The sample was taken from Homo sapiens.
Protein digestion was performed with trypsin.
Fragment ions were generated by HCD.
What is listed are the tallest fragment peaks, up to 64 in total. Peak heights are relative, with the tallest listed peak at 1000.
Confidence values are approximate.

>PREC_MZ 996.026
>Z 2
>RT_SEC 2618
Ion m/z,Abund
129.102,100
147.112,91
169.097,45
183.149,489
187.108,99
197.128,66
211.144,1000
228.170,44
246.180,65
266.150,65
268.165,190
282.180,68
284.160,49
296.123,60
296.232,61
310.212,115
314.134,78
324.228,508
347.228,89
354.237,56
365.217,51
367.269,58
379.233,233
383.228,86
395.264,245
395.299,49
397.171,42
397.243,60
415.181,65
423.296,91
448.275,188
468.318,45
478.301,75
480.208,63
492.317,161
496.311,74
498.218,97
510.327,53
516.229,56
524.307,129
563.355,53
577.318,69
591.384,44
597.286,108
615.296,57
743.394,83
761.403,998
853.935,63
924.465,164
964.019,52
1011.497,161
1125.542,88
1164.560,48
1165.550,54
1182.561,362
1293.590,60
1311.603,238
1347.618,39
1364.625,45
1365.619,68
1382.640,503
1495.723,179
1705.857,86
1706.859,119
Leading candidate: VSVPLIAQ(+0.98)GNSYPSETTVK
Reliability: firm
Alternative assignments: none
Modifications: deamidation on Q8
Formula: C88H143N21O31
Matched intensity: 85%
Bonds covered: 16 of 18
Source protein: Laminin subunit gamma-1 (LAMC1, P11047)
Location: 604-622
Species: Homo sapiens
Measured neutral mass: 1990.037 Da
Order not shown by the fragments: V1-S2, P13-S14
Assigned peaks: 129.102 y1-H2O+, 147.112 y1+, 169.097 b2-H2O+, 183.149 internal-PL-CO, 187.108 b2+, 197.128 internal-VP, 211.144 internal-PL, 228.170 y2-H2O+, 246.180 y2+, 266.150 internal-SVP-H2O, 268.165 b3-H2O+, 284.160 internal-SVP, 296.123 internal-PSE-H2O, 310.212 internal-VPL, 314.134 internal-PSE, 324.228 internal-PLI, 347.228 y3+, 365.217 b4-H2O+, 383.228 b4+, 395.264 internal-PLIA, 397.243 internal-SVPL, 415.181 internal-PSET, 423.296 internal-VPLI, 448.275 y4+, 468.318 a5+, 478.301 b5-H2O+, 496.311 b5+, 516.229 internal-PSETT, 524.307 internal-PLIAQ(+0.98), 577.318 y5+, 591.384 b6-H2O+, 615.296 internal-PSETTV, 743.394 y7-H2O+, 761.403 y7+, 924.465 y8+, 1011.497 y9+, 1125.542 y10+, 1164.560 y11-H2O+, 1182.561 y11+, 1293.590 y12-H2O+, 1311.603 y12+, 1364.625 y13-H2O+, 1365.619 y13-NH3+, 1382.640 y13+, 1495.723 y14+, 1705.857 y16+, 1706.859 y16+ iso1